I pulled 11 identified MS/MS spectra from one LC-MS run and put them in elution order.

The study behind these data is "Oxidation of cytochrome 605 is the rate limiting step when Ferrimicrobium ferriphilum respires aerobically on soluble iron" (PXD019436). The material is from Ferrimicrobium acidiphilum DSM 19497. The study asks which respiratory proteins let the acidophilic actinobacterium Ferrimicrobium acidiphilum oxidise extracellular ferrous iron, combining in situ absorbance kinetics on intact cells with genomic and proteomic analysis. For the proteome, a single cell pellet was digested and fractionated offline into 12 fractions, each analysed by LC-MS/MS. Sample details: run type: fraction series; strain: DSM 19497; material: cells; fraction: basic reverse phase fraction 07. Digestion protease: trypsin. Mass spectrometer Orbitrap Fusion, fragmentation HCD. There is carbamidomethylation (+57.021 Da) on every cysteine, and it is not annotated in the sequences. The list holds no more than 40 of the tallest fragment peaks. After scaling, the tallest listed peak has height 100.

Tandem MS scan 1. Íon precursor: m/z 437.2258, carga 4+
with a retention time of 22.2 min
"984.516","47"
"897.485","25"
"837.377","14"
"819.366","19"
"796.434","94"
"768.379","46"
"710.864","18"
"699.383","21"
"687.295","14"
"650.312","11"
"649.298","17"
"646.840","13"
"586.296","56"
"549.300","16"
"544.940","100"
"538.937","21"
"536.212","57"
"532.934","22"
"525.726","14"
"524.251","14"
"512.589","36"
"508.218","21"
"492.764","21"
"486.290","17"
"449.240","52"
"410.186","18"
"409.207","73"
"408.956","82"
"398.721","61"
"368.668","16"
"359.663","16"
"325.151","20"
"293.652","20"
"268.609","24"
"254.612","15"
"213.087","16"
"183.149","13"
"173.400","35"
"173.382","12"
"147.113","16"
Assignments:
m/z 147.113: y1
m/z 449.240: y4
m/z 586.296: y5
m/z 293.652: y5²⁺
m/z 699.383: y6
m/z 796.434: y7
m/z 398.721: y7²⁺
m/z 897.485: y8
m/z 984.516: y9
m/z 492.764: y9²⁺
m/z 549.300: y10²⁺
m/z 710.864: y13²⁺
m/z 768.379: y14²⁺
m/z 512.589: y14³⁺
m/z 544.940: y15³⁺
m/z 408.956: y15⁴⁺
m/z 649.298: b6
m/z 325.151: b6²⁺
m/z 183.149: a2
m/z 213.087: internal-PD
m/z 536.212: internal-PDEGH
m/z 409.207: y15⁴⁺ iso1
Potential peptides:
#1 LPDEGHLSTPLHNSTK (0.99)
Molecular formula: C75H120N22O26
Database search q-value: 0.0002
Protein match: Putative aminoacrylate hydrolase RutD (rutD2, A0A0D8FU53)
Neutral mass: 1744.874 Da
Order not fixed by the main ion series: E4-H6, N13-T15

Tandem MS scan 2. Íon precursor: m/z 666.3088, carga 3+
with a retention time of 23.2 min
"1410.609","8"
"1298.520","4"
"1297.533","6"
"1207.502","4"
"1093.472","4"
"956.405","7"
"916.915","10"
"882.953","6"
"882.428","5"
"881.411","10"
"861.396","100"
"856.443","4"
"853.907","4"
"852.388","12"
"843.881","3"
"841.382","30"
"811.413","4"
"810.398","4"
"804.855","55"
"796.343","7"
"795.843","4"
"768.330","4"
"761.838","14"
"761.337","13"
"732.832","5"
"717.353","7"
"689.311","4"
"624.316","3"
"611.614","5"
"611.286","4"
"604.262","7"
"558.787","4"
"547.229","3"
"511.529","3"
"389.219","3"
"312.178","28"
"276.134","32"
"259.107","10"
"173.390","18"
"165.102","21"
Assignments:
m/z 312.178: y2
m/z 841.382: y7
m/z 956.405: y8
m/z 1093.472: y9
m/z 1207.502: y10
m/z 604.262: y10²⁺
m/z 689.311: y12²⁺
m/z 732.832: y13²⁺
m/z 761.337: y14²⁺
m/z 804.855: y15²⁺
m/z 861.396: y16²⁺
m/z 276.134: b2
m/z 389.219: b3
m/z 795.843: y15-H2O²⁺
m/z 796.343: y15-NH3²⁺
m/z 852.388: y16-H2O²⁺
m/z 916.915: y17-NH3²⁺
m/z 259.107: b2-NH3
m/z 761.838: y14²⁺ iso1
Potential peptides:
#1 FQLSGSGLNHDPSTEDHR (0.99)
Molecular formula: C83H125N27O31
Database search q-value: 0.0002
Protein match: Teichoic acids export ATP-binding protein TagH (tagH, A0A0D8FVE7)
Neutral mass: 1995.905 Da
Order not fixed by the main ion series: F1-Q2, G7-L8, P12-D16, H17-R18

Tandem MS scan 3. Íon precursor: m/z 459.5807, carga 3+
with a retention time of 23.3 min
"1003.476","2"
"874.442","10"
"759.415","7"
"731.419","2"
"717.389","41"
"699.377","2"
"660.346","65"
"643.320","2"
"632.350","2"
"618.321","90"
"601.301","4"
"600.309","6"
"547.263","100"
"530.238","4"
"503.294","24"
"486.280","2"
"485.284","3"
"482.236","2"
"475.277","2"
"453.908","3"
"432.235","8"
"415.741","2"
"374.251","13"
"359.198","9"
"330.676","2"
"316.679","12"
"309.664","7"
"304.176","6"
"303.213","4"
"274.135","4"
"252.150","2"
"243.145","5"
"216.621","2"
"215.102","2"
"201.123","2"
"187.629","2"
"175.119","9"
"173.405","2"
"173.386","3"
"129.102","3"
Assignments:
m/z 175.119: y1
m/z 303.213: y2
m/z 374.251: y3
m/z 187.629: y3²⁺
m/z 503.294: y4
m/z 252.150: y4²⁺
m/z 618.321: y5
m/z 309.664: y5²⁺
m/z 717.389: y6
m/z 359.198: y6²⁺
m/z 415.741: y7²⁺
m/z 304.176: b2
m/z 432.235: b3
m/z 216.621: b3²⁺
m/z 547.263: b4
m/z 274.135: b4²⁺
m/z 660.346: b5
m/z 330.676: b5²⁺
m/z 759.415: b6
m/z 874.442: b7
m/z 1003.476: b8
m/z 485.284: y4-H2O
m/z 243.145: y4-H2O²⁺
m/z 600.309: y5-H2O
m/z 699.377: y6-H2O
m/z 530.238: b4-NH3
m/z 643.320: b5-NH3
m/z 632.350: a5
m/z 731.419: a6
m/z 453.908: precursor-NH3³⁺
m/z 215.102: internal-VD
Potential peptides:
#1 RFQDIVDEAKR (0.99)
Molecular formula: C59H97N19O19
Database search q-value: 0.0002
Protein match: Baseplate J-like protein (FEAC_09190, A0A0D8FY67)
Neutral mass: 1375.720 Da
Order not fixed by the main ion series: R1-F2

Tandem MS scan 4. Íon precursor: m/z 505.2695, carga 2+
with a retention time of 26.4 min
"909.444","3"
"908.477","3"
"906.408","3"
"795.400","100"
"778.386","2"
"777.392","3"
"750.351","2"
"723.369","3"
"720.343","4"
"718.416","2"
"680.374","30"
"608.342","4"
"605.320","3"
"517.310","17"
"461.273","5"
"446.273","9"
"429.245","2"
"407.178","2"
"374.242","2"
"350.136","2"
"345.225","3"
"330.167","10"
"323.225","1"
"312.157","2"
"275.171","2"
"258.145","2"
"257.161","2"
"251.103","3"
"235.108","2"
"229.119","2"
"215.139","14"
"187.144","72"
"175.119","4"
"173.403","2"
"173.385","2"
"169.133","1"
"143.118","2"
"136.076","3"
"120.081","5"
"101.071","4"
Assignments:
m/z 175.119: y1
m/z 345.225: y3
m/z 446.273: y4
m/z 517.310: y5
m/z 680.374: y6
m/z 795.400: y7
m/z 908.477: y8
m/z 215.139: b2
m/z 330.167: b3
m/z 429.245: y4-NH3
m/z 777.392: y7-H2O
m/z 312.157: b3-H2O
m/z 187.144: a2
m/z 229.119: internal-LD
m/z 235.108: internal-YA
m/z 350.136: internal-DYA
m/z 136.076: imm(Y)
Potential peptides:
#1 TLDYATGLR (0.99)
Molecular formula: C44H72N12O15
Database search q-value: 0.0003
Protein match: 1,2-epoxyphenylacetyl-CoA isomerase (paaG1, A0A0D8FU83)
Neutral mass: 1008.524 Da
Order not fixed by the main ion series: G7-L8

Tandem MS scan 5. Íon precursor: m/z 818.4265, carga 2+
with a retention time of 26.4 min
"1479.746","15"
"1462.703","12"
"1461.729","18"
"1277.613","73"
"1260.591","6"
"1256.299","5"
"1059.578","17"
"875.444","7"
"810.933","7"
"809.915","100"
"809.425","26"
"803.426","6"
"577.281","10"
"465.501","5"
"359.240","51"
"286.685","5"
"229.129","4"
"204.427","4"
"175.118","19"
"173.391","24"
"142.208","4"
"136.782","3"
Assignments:
m/z 175.118: y1
m/z 359.240: y3
m/z 1059.578: y10
m/z 1479.746: y13
m/z 577.281: b4
m/z 875.444: b7
m/z 1277.613: b11
m/z 1461.729: b13
m/z 229.129: y2-NH3
m/z 1462.703: y13-NH3
m/z 1260.591: b11-NH3
m/z 809.425: precursor-H2O²⁺
m/z 809.915: precursor-NH3²⁺
Potential peptides:
#1 RYQEGIQSSIDLAR (0.90)
Molecular formula: C69H114N22O24
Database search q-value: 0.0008
Protein match: L-2,4-diaminobutyrate decarboxylase (ddc, A0A0D8FQK6)
Neutral mass: 1634.838 Da
Order not fixed by the main ion series: Y2-E4, G5-Q7, S8-D11, L12-A13

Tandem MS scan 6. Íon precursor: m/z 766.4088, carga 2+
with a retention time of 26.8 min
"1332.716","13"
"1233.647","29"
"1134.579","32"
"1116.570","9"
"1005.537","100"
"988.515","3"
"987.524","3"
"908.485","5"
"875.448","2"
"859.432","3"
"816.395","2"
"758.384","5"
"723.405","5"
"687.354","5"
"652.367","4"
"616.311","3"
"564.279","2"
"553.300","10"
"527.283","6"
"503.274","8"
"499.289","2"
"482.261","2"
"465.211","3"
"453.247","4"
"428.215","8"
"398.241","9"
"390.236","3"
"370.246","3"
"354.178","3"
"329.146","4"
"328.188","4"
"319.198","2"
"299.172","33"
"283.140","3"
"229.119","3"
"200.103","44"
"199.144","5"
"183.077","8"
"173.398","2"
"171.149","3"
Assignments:
m/z 319.198: y3
m/z 390.236: y4
m/z 553.300: y5
m/z 652.367: y6
m/z 723.405: y7
m/z 908.485: y9
m/z 1005.537: y10
m/z 503.274: y10²⁺
m/z 1134.579: y11
m/z 1233.647: y12
m/z 1332.716: y13
m/z 200.103: b2
m/z 299.172: b3
m/z 398.241: b4
m/z 527.283: b5
m/z 987.524: y10-H2O
m/z 988.515: y10-NH3
m/z 1116.570: y11-H2O
m/z 183.077: b2-NH3
m/z 370.246: a4
m/z 499.289: a5
m/z 171.149: internal-VV-CO
m/z 199.144: internal-VV
m/z 229.119: internal-VE
m/z 283.140: internal-PGQ
m/z 328.188: internal-VVE
m/z 354.178: internal-PGQA
m/z 453.247: internal-PGQAV
m/z 616.311: internal-PGQAVY
Potential peptides:
#1 AQVVEPGQAVYAATK (0.99)
Molecular formula: C68H110N18O22
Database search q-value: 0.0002
Protein match: 3-oxoacyl-[acyl-carrier-protein] reductase FabG (fabG4, A0A0D8FQT8)
Neutral mass: 1530.803 Da
Order not fixed by the main ion series: A1-Q2, G7-Q8, A13-K15

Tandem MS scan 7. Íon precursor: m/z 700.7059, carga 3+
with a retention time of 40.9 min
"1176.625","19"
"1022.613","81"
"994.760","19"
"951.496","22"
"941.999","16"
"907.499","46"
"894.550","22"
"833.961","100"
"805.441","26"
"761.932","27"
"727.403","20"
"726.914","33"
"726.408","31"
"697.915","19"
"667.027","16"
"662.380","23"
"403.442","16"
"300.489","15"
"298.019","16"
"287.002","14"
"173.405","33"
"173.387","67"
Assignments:
m/z 894.550: y8
m/z 1022.613: y10
m/z 662.380: y13²⁺
m/z 726.408: y15²⁺
m/z 761.932: y16²⁺
m/z 805.441: y17²⁺
m/z 833.961: y18²⁺
m/z 907.499: y19²⁺
m/z 941.999: y20-H2O²⁺
m/z 726.914: y15²⁺ iso1
Potential peptides:
#1 GAASFGSAGAMAVGAGIVHLVTR (0.90)
Molecular formula: C91H150N28O27S
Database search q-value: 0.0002
Protein match: ADP-dependent (S)-NAD(P)H-hydrate dehydratase (nnr, A0A0D8FWW0)
Neutral mass: 2099.096 Da
Order not fixed by the main ion series: G1-S4, G9-A10, M11-V13, G14-A15, G16-R23

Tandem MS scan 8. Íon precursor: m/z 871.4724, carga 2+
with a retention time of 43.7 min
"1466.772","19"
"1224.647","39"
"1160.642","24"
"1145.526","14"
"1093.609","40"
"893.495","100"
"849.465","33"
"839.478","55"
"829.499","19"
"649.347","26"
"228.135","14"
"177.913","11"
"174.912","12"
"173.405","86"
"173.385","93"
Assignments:
m/z 893.495: y7
m/z 1093.609: y9
m/z 1224.647: y10
m/z 1466.772: y12
m/z 649.347: b5
m/z 849.465: b7
m/z 1160.642: b10
m/z 829.499: y7-CH4SO
m/z 839.478: precursor-CH4SO²⁺
Potential peptides:
#1 KFEIMSIPTLM[+15.9949]LFR (0.90)
Molecular formula: C81H132N18O20S2
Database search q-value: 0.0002
Protein match: Thioredoxin (trxA2, A0A0D8FT52)
Neutral mass: 1740.930 Da
Order not fixed by the main ion series: K1-F2, E3-I4, S6-I7, P8-L10, M11-R14

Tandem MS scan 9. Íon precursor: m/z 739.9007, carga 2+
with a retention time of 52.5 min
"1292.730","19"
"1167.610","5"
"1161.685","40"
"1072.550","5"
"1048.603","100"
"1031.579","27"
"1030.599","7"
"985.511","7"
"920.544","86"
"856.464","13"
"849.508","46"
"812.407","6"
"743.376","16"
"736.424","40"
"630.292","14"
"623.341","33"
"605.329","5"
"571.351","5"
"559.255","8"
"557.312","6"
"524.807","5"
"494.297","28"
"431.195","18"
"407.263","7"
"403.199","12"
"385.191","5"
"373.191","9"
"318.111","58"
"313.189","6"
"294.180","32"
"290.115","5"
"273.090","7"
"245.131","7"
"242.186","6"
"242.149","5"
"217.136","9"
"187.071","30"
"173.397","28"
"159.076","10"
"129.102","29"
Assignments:
m/z 294.180: y2
m/z 407.263: y3
m/z 494.297: y4
m/z 623.341: y5
m/z 736.424: y6
m/z 849.508: y7
m/z 920.544: y8
m/z 1048.603: y9
m/z 524.807: y9²⁺
m/z 1161.685: y10
m/z 1292.730: y11
m/z 187.071: b2
m/z 318.111: b3
m/z 431.195: b4
m/z 559.255: b5
m/z 630.292: b6
m/z 743.376: b7
m/z 856.464: b8
m/z 985.511: b9
m/z 605.329: y5-H2O
m/z 1030.599: y9-H2O
m/z 1031.579: y9-NH3
m/z 1167.610: b11-H2O
m/z 159.076: a2
m/z 290.115: a3
m/z 403.199: a4
m/z 217.136: internal-ML-CO
m/z 242.149: internal-LQ
m/z 242.186: internal-LK
m/z 245.131: internal-ML
m/z 313.189: internal-LQA
m/z 373.191: internal-MLQ
Potential peptides:
#1 GEMLQALLESLKF (0.99)
Molecular formula: C67H111N15O20S
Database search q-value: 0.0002
Protein match: NAD-specific glutamate dehydrogenase (gdhB, A0A0D8FYP6)
Neutral mass: 1477.787 Da
Order not fixed by the main ion series: G1-E2, K12-F13

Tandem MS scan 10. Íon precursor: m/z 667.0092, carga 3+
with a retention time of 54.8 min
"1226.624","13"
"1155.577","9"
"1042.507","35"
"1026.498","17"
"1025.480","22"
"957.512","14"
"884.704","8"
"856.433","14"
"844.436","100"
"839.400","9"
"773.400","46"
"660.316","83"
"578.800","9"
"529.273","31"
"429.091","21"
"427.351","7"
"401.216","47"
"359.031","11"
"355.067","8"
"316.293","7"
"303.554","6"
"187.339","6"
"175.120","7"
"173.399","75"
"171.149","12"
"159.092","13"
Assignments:
m/z 175.120: y1
m/z 401.216: y3
m/z 529.273: y4
m/z 660.316: y5
m/z 773.400: y6
m/z 844.436: y7
m/z 1042.507: b8
m/z 1155.577: b9
m/z 1226.624: b10
m/z 839.400: b7-NH3
m/z 1025.480: b8-NH3
m/z 171.149: a2
m/z 159.092: imm(W)
Potential peptides:
#1 VVNWLDEWIALMQPER (0.99)
Molecular formula: C92H139N23O25S
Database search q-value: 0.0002
Protein match: Phosphoenolpyruvate carboxykinase [GTP] (pckG, A0A0D8FW99)
Neutral mass: 1998.006 Da
Order not fixed by the main ion series: V1-W8, P14-E15

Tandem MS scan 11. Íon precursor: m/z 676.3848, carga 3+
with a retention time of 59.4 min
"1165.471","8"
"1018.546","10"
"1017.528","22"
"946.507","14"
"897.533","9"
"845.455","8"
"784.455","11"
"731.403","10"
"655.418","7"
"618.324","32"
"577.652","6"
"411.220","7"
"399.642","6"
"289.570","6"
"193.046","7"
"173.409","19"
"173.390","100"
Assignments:
m/z 618.324: y5
m/z 731.403: y6
m/z 845.455: y7
m/z 946.507: y8
m/z 1017.528: y9
m/z 655.418: b6
m/z 784.455: b7
m/z 897.533: b8
m/z 411.220: b4-H2O
Potential peptides:
#1 LDLSIIELIATNITDNIR (0.90)
Molecular formula: C89H155N23O30
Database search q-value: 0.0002
Protein match: Chromosomal replication initiator protein DnaA (dnaA1, A0A0D8FTJ1)
Neutral mass: 2026.133 Da
Order not fixed by the main ion series: L1-I6, T14-R18